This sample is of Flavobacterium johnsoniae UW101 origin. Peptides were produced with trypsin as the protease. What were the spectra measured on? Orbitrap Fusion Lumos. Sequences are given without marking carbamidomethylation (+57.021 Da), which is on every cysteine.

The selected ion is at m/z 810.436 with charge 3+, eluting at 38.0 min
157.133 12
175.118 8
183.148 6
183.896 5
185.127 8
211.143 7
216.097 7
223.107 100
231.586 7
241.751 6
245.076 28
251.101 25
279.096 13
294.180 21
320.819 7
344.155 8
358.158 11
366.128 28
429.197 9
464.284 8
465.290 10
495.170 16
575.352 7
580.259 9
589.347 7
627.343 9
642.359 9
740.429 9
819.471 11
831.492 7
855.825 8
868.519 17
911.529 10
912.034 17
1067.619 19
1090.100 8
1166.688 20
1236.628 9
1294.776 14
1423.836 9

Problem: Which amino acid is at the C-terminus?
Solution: K, lysine.

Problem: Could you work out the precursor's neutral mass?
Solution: Evaluating 3 × (m/z − 1.00728) gives 2428.286 Da.

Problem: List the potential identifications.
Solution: SYDEIALSQQKVAQKLYGIFK
Conf.: almost certain, 99%
Other contenders: none

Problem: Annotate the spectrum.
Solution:
mz,ion
294.18,y_2
464.28,y_4
627.34,y_5
740.43,y_6
868.52,y_7
1067.62,y_9
1166.69,y_10
1294.78,y_11
819.47,y_14 2+
911.53,y_16 2+
1090.10,y_19 2+
251.10,b_2
366.13,b_3
495.17,b_4
223.11,a_2
157.13,int. IA-CO
185.13,int. IA
216.10,int. SQ
245.08,int. DE
279.10,int. YD
344.16,int. SQQ
358.16,int. DEI
429.20,int. DEIA
912.03,y_16 2+ isotope

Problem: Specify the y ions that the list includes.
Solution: y2, y4, y5, y6, y7, y9, y10, y11, y14, y16 and y19.

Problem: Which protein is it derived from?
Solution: Fused isobutyryl-CoA mutase (icmF, A5FHG1), residues 443 to 463.

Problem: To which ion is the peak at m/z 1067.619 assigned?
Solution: Ion: y_9. m/z: 1067.619. Corresponds to the last 9 residues (AQKLYGIFK), charge 1+.

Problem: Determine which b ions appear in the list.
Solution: b2, b3 and b4.